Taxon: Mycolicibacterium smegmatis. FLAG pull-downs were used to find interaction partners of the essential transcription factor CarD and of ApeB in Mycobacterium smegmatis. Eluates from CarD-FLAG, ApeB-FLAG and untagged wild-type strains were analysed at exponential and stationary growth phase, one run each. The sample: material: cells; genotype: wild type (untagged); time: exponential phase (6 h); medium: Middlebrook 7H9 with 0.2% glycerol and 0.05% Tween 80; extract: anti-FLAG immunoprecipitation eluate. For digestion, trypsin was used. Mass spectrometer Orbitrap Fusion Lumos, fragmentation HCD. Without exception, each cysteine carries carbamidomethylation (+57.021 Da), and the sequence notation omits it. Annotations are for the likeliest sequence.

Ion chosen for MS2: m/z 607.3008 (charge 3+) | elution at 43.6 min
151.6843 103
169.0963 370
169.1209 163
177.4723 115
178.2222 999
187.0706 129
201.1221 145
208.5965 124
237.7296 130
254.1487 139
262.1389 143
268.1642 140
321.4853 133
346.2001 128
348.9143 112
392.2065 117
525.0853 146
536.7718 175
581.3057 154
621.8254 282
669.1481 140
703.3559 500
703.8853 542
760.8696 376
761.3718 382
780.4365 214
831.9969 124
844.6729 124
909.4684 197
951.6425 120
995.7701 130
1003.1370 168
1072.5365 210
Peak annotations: y5 at 581.3057, y7 +AK at 780.4365, y8 +E at 909.4684, y9 +Y at 1072.5365, y9(2+) at 536.7718, y11(2+) +GL at 621.8254, y12(2+) +Y at 703.3559, y13(2+) +D at 760.8696, b2 +AD at 187.0706, y6-H2O(2+) at 346.2001, y13(2+) iso1 at 761.3718
First choice: ADIDYGLYEAKTTFGR
Certainty: 99%
Mods: none
Formula: C82H122N20O27
Theoretical neutral mass: 1818.8788 Da
Explained intensity: 38%
Backbone bonds with an ion: 8 of 15
Taxon: Mycolicibacterium smegmatis
Observed mass: 1818.881 Da
Residues whose order the peaks leave open: A1-D2, G6-L7, A10-K11, T12-R16